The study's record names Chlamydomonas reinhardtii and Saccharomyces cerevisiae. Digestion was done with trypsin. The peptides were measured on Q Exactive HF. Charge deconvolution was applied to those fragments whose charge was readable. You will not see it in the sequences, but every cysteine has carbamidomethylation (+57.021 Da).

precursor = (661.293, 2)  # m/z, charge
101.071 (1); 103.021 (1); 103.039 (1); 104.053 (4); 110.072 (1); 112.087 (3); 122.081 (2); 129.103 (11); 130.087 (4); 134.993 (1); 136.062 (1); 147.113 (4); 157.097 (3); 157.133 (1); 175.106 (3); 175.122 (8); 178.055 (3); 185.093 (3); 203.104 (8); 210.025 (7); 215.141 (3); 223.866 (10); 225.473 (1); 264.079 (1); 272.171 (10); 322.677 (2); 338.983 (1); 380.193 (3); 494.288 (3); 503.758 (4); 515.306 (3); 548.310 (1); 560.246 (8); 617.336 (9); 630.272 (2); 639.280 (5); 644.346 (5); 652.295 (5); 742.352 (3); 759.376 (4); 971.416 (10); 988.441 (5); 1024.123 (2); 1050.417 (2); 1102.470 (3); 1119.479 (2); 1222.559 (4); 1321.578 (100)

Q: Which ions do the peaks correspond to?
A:
ion	m/z
y1 +R	175.122
y2 +P	272.171
y4 +SR	515.306
y5 +E	644.346
y6 +D	759.376
y6^2+	380.193
y9 +GGD	988.441
y10 +M	1119.479
y10^2+	560.246
b2 +TT	203.104
b10	1050.417
y6-17	742.352
y9-17	971.416
y10-17	1102.470
b2-18	185.093
a2	175.106
precursor-18^2+	652.295
precursor	1321.578
imm M	104.053
imm R-17	112.087

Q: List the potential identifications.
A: TTMGGDDESRPR (high, 99%)

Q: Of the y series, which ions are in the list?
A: y1, y2, y4, y5, y6, y9 and y10.

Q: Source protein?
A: Ribosome biogenesis protein BMS1 (BMS1, Q08965, Saccharomyces cerevisiae), residues 1168 to 1179.

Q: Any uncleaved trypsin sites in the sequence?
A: No missed cleavages.

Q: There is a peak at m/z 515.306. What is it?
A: m/z 515.306 is y4: the last 4 residues (SRPR), charge 1+.